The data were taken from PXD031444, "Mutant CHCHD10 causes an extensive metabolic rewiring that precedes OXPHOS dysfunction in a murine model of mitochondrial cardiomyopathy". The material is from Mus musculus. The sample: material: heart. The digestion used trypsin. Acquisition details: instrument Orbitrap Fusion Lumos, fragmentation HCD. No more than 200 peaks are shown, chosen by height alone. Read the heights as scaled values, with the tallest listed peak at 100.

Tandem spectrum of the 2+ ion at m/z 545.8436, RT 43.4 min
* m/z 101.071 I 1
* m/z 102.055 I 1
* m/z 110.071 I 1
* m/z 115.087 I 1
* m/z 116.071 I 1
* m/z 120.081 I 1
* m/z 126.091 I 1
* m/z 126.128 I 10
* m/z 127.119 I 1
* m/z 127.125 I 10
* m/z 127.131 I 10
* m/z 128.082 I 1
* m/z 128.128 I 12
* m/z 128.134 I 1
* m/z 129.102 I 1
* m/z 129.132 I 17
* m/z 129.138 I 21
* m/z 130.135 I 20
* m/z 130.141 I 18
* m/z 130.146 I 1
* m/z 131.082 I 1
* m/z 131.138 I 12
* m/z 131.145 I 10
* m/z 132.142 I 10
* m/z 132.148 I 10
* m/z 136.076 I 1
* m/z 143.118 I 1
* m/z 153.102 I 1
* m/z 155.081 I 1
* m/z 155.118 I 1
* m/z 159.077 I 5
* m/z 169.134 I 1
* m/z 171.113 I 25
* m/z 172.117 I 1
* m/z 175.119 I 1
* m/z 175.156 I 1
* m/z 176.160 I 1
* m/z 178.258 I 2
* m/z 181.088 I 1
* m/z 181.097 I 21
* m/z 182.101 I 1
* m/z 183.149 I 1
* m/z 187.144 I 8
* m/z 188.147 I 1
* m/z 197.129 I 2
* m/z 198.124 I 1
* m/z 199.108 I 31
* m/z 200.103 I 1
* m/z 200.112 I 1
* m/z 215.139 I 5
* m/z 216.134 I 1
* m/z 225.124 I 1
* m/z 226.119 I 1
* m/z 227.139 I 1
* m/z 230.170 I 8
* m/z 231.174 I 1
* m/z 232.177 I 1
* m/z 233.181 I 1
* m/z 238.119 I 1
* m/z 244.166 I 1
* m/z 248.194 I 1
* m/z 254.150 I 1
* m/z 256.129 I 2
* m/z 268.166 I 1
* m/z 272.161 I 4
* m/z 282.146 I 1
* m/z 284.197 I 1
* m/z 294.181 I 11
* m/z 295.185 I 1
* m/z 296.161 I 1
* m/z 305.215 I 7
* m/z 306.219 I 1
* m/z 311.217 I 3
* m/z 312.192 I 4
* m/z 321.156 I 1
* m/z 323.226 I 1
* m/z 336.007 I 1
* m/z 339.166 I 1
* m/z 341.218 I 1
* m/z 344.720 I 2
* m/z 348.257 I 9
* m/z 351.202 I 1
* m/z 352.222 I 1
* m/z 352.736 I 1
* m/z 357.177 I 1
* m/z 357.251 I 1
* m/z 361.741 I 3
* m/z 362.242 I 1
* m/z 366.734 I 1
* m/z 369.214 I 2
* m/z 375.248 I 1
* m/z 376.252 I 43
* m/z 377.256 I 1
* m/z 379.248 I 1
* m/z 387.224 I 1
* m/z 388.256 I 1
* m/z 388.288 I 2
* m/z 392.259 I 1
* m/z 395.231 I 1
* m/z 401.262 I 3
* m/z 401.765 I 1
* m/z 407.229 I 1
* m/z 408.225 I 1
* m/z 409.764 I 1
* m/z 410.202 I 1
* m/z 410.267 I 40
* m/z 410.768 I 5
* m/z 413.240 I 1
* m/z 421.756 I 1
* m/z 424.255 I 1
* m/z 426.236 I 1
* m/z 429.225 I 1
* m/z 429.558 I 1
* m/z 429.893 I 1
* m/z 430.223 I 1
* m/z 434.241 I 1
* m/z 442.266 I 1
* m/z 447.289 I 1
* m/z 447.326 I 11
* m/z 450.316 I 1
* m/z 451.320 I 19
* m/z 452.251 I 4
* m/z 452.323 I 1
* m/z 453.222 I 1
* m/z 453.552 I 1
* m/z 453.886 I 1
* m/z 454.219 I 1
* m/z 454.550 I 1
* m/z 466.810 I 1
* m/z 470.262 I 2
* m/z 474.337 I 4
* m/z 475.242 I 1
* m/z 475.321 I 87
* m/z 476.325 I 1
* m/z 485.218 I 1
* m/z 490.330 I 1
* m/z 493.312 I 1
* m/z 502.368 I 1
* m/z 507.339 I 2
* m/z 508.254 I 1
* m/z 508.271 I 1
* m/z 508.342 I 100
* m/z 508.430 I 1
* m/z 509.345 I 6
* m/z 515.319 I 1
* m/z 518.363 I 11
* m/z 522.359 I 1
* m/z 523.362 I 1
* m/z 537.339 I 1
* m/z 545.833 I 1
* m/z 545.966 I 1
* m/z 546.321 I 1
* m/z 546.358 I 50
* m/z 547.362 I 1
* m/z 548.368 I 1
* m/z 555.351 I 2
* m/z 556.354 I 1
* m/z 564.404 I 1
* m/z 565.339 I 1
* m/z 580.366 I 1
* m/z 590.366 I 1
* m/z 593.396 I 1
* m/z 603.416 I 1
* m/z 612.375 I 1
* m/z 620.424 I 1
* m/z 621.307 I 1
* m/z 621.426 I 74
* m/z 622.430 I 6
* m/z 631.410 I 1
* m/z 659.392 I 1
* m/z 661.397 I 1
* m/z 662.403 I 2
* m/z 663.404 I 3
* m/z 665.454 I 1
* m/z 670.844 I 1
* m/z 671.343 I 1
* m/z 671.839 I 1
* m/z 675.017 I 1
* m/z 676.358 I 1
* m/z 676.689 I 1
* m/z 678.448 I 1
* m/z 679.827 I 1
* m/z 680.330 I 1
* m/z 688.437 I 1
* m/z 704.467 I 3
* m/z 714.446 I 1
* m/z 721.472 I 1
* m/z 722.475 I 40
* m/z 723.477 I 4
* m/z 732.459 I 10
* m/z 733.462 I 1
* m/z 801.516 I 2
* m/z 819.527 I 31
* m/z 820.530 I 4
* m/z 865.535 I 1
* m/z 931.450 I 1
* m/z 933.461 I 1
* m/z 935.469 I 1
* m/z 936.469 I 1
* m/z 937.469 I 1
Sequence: TGIPTLGK[TMTpro] - almost certain
Monoisotopic mass: 1089.6718 Da
Error: +0.7 ppm
Bond coverage: 6 of 7
Protein: Bifunctional methylenetetrahydrofolate dehydrogenase/cyclohydrolase, mitochondrial (Mthfd2, P18155)
Annotation: 126.128: reporter ion; 127.119: reporter ion; 127.125: reporter ion; 127.131: reporter ion; 128.128: reporter ion; 128.134: reporter ion; 129.132: reporter ion; 129.138: reporter ion; 130.135: reporter ion; 130.141: reporter ion; 130.146: reporter ion; 131.138: reporter ion; 131.145: reporter ion; 132.142: reporter ion; 132.148: reporter ion; 143.118: int. GI-CO; 159.077: b2; 171.113: int. GI; 172.117: int. GI isotope; 181.097: int. PT-H2O; 182.101: int. PT-H2O isotope; 187.144: int. TL-CO; 188.147: int. TL-CO isotope; 197.129: int. TL-H2O; 199.108: int. PT; 200.112: int. PT isotope; 215.139: int. TL; 244.166: a3; 254.150: b3-H2O; 268.166: int. GIP; 272.161: b3; 294.181: int. IPT-H2O; 295.185: int. IPT-H2O isotope; 305.215: intact tag; 306.219: intact tag isotope; 312.192: int. IPT; 341.218: a4; 351.202: b4-H2O; 352.736: y4-H2O++; 361.741: y4++; 362.242: y4++ isotope; 369.214: b4; 401.262: y5-H2O++; 401.765: y5-H2O++ isotope; 410.267: y5++; 410.768: y5++ isotope; 442.266: a5; 451.320: y1; 452.251: b5-H2O; 452.323: y1 isotope; 466.810: y6++; 470.262: b5; 490.330: y2-H2O; 508.342: y2; 509.345: y2 isotope; 565.339: b6-H2O; 603.416: y3-H2O; 621.426: y3; 622.430: y3 isotope; 704.467: y4-H2O; 722.475: y4; 723.477: y4 isotope; 801.516: y5-H2O; 819.527: y5; 820.530: y5 isotope